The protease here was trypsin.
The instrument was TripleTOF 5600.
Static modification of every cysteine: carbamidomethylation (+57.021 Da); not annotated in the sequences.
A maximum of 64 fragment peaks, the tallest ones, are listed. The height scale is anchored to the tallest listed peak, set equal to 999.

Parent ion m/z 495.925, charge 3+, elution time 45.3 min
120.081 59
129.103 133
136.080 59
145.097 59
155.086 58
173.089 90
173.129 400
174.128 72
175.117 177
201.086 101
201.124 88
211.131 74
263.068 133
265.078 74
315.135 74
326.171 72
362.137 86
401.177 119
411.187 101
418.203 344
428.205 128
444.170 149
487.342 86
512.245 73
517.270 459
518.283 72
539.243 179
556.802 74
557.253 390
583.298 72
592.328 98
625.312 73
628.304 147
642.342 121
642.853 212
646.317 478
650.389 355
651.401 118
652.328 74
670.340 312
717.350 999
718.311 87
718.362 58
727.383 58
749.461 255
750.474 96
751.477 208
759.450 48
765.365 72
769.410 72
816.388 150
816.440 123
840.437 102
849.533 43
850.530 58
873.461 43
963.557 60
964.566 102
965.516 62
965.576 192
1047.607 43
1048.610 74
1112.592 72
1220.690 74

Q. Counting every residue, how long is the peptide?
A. Length: 13 residues.

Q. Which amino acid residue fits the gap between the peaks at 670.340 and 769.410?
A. The gap is 99.070, which matches valine (V), residue mass 99.068.

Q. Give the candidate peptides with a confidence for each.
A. IGEQEIVAEVQDR (99%)

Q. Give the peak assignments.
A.
y1	175.117
y3	418.203
y4	517.270
y5	646.317
y6	717.350
b5	557.253
b6	670.340
b7	769.410
b8	840.437
y3-NH3	401.177
y5-H2O	628.304
b4-NH3	411.187
b5-H2O	539.243
b6-H2O	652.328
a6	642.342
int. AE	201.086
int. GEQE	444.170

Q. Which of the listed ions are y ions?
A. y1, y3, y4, y5 and y6.

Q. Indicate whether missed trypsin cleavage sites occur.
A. No missed sites.

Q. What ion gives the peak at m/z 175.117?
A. The peak at m/z 175.117 belongs to y1, i.e. the last residue (R), charge 1+.